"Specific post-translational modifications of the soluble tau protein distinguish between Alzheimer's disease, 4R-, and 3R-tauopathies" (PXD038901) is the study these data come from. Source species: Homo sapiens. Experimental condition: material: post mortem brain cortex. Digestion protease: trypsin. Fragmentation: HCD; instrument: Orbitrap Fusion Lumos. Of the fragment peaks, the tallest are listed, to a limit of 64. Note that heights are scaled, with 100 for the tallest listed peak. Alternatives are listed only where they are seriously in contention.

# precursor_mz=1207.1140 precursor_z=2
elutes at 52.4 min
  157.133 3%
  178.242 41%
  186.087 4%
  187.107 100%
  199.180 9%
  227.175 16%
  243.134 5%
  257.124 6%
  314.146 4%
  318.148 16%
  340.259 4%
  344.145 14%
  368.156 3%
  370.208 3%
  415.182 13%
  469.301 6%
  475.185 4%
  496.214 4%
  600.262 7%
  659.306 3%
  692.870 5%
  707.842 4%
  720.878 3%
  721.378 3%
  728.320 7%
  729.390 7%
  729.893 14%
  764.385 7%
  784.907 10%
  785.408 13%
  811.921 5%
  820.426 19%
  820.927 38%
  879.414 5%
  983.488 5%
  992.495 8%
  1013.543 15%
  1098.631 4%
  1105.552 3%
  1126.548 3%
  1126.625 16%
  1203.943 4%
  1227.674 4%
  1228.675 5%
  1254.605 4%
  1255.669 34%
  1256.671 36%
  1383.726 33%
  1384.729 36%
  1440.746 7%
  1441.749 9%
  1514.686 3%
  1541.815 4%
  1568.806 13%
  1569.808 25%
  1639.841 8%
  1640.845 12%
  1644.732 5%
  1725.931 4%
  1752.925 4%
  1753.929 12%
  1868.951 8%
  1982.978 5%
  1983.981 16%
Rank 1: LLIEMEQRLEQGQAIDDLMPA (99%)
Precursor error: +4.4 ppm; Protein match: Creatine kinase B-type (CKB, P12277); Species: Homo sapiens; Stretches of unproven order: M5-E6, Q7-R8, P20-A21
Peak labels: 187.11 (y2) | 318.15 (y3) | 227.18 (b2) | 340.26 (b3) | 469.30 (b4) | 729.39 (b6) | 1013.54 (b8) | 1126.63 (b9) | 1255.67 (b10) | 1383.73 (b11) | 1440.75 (b12) | 720.88 (b12^2+) | 1568.81 (b13) | 784.91 (b13^2+) | 1639.84 (b14) | 820.43 (b14^2+) | 1752.93 (b15) | 1982.98 (b17) | 983.49 (b17-NH3^2+) | 1105.55 (b19-NH3^2+) | 199.18 (a2) | 1098.63 (a9) | 1227.67 (a10) | 186.09 (int. QG) | 243.13 (int. IE) | 257.12 (int. GQA) | 314.15 (int. QGQ) | 344.15 (int. IDD) | 370.21 (int. GQAI) | 415.18 (int. AIDD) | 475.19 (int. DDLM) | 721.38 (b12^2+ 13C) | 785.41 (b13^2+ 13C) | 1228.68 (a10 13C) | 1256.67 (b10 13C) | 1384.73 (b11 13C) | 1441.75 (b12 13C) | 1569.81 (b13 13C) | 1640.85 (b14 13C)